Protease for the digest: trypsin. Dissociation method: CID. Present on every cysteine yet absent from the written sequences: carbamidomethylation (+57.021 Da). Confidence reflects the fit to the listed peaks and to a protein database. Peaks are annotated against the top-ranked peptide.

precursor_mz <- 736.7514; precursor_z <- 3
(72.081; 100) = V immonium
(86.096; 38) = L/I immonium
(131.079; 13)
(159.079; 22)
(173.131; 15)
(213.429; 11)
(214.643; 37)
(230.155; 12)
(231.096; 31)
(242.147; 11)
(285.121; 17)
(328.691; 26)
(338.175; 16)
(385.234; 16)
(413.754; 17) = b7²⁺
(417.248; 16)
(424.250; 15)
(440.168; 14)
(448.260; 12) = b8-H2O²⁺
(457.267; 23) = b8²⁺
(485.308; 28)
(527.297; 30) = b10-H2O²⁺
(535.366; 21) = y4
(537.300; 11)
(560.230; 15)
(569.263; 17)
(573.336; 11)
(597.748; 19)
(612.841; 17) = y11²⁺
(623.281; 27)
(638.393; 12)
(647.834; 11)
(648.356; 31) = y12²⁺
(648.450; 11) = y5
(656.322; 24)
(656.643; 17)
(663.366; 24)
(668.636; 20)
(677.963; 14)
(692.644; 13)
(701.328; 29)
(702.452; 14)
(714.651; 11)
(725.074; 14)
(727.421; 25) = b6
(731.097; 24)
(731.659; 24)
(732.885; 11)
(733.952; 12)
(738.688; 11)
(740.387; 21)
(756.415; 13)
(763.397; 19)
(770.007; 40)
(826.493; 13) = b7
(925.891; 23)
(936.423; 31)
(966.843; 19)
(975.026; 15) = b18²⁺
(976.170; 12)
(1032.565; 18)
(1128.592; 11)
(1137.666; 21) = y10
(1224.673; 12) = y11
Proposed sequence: RWLLSAVSASGTTETLKFLK, probability 90%
Modified residues: none | Elemental formula: C101H166N26O29 | Theoretical neutral mass: 2207.2314 Da | Share of listed intensity explained: 30% | Bond coverage: 8 of 19 | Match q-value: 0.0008 | Observed mass: 2207.232 Da